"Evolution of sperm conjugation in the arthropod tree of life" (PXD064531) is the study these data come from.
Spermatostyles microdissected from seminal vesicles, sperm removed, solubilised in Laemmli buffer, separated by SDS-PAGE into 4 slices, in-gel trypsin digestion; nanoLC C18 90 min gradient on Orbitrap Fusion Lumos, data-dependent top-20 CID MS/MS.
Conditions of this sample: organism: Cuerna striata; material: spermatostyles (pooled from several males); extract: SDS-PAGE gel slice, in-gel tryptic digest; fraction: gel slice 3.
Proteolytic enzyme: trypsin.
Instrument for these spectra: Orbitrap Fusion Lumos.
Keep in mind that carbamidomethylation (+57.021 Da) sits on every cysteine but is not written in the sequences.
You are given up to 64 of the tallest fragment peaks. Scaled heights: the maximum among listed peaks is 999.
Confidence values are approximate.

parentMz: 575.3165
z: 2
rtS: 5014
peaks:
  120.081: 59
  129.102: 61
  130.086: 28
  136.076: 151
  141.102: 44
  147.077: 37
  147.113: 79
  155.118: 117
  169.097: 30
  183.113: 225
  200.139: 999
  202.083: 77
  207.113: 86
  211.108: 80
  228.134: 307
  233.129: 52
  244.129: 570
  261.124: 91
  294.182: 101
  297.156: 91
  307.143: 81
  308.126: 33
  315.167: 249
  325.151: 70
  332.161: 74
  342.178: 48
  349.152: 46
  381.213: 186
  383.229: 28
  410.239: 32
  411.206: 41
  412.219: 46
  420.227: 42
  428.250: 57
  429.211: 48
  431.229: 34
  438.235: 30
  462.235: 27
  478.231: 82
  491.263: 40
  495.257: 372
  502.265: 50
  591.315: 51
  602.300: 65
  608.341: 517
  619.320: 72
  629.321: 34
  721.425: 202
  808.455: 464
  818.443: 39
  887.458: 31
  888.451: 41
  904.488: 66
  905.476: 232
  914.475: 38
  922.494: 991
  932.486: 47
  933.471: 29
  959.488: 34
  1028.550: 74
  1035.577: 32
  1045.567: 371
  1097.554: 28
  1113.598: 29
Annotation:
* 147.113 = y1 +K
* 294.182 = y2 +F
* 381.213 = y3 +S
* 495.257 = y4 +N
* 608.341 = y5 +I
* 721.425 = y6 +I
* 808.455 = y7 +S
* 922.494 = y8 +N
* 1035.577 = y9 +L
* 228.134 = b2 +NL
* 342.178 = b3 +N
* 429.211 = b4 +S
* 129.102 = y1-18
* 130.086 = y1-17
* 478.231 = y4-17
* 591.315 = y5-17
* 904.488 = y8-18
* 905.476 = y8-17
* 211.108 = b2-17
* 325.151 = b3-17
* 200.139 = a2
* 202.083 = internal-NS
* 297.156 = internal-LNS-18
* 315.167 = internal-LNS
* 349.152 = internal-NSF
* 428.250 = internal-LNSI
* 462.235 = internal-INSF
* 120.081 = imm(F)
Best candidate: NLNSIINSFK
How sure: confident
Cleavages seen: 9 of 9
From protein: Oligomycin sensitivity conferral protein (g.11618, A0A1B6EK86)